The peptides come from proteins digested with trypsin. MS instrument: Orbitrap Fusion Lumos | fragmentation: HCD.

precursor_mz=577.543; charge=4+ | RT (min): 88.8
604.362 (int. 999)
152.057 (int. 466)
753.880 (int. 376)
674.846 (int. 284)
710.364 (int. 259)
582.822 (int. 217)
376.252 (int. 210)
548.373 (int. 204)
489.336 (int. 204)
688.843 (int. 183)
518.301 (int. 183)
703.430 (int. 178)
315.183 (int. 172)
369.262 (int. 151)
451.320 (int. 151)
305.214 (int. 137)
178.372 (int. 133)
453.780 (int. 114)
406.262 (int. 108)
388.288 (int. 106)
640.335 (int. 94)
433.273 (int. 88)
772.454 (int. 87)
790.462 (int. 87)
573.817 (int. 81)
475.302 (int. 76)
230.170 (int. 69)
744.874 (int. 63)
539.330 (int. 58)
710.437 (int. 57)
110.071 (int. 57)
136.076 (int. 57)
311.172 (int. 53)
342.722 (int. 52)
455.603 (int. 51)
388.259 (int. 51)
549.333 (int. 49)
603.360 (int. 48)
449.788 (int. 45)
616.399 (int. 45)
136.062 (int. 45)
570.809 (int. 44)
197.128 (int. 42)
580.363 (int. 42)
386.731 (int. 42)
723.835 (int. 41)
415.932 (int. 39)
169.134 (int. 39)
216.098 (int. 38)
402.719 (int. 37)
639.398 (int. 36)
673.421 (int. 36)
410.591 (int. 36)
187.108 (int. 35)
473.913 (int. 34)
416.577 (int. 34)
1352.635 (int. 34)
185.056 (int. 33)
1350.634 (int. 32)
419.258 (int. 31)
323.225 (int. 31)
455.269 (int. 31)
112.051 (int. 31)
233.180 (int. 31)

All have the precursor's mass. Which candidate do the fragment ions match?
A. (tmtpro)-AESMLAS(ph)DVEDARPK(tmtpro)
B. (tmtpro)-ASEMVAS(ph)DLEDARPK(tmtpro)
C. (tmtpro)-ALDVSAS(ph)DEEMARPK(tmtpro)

(tmtpro)-ALDVSAS(ph)DEEMARPK(tmtpro) (C). Matches (b and y ions) = 4 for A, 5 for B and 13 for C.

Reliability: 99%
Explained peaks:
187.108 internal-VS
305.214 tag ion
376.252 b1
388.259 y4 2+
451.320 y1
453.780 y5 2+
489.336 b2
518.301 y6 2+
548.373 y2
573.817 y7-H2O 2+
582.822 y7 2+
604.362 b3
640.335 y8 2+
674.846 y9-H3PO4 2+
703.430 b4
710.364 y10-H3PO4 2+
723.835 y9 2+
753.880 y11-H3PO4 2+
772.454 b5-H2O
790.462 b5